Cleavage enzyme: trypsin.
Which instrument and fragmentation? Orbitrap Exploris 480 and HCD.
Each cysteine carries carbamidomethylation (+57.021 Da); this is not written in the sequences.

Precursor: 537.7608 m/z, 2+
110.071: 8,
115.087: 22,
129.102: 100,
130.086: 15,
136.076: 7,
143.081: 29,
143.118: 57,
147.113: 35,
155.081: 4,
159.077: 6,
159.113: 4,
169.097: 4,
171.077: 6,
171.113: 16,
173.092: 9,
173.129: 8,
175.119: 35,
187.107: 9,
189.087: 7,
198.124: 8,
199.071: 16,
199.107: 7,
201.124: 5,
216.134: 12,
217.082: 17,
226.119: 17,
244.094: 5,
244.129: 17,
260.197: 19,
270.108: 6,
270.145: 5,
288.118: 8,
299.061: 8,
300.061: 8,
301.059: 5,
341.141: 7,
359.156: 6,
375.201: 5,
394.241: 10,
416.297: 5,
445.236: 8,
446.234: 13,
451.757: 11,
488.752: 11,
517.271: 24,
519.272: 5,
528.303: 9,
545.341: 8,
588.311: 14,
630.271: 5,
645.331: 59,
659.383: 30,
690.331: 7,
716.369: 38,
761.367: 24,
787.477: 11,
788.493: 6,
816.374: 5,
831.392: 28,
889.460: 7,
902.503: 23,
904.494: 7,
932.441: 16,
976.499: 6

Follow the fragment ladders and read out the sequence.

The neutral mass of the precursor (m/z 537.7608, 2+) is 1073.507 Da.

y fragments, read from the C-terminus, starting with one water and one proton (19.018):
y1 175.119: +156.101 = R
y3 375.201: +200.082 = tentatively A + E, order unknown
y4 446.234: +71.033 = A
y5 517.271: +71.037 = A
y6 588.311: +71.040 = A
y7 645.331: +57.020 = G
y8 716.369: +71.038 = A
y9 831.392: +115.023 = D
y10 932.441: +101.049 = T
Taking the last y ion from MH+ leaves 142.07 = possibly A + A

b ions, from the N-terminus, starting at a proton (1.007):
b2 143.081: +142.074 = possibly A + A
b3 244.129: +101.048 = T
b4 359.156: +115.027 = D

From these steps alone: [142.074 Da]TDAGAAA[200.082 Da]R.

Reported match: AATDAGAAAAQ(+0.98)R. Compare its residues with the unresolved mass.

142.074 Da is AA, whose residues add up to 142.074.
200.082 Da is AQ(+0.98), whose residues add up to 200.080.
The whole peptide comes to 1073.510 Da, against 1073.507 measured.

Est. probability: 98%
Peak identities: 115.087 (a2), 143.081 (b2), 175.119 (y1), 216.134 (a3), 226.119 (b3-H2O), 244.094 (int. DAG), 244.129 (b3), 270.108 (int. ATD-H2O), 288.118 (int. ATD), 359.156 (b4), 375.201 (y3), 446.234 (y4), 517.271 (y5), 588.311 (y6), 645.331 (y7), 716.369 (y8), 831.392 (y9), 932.441 (y10)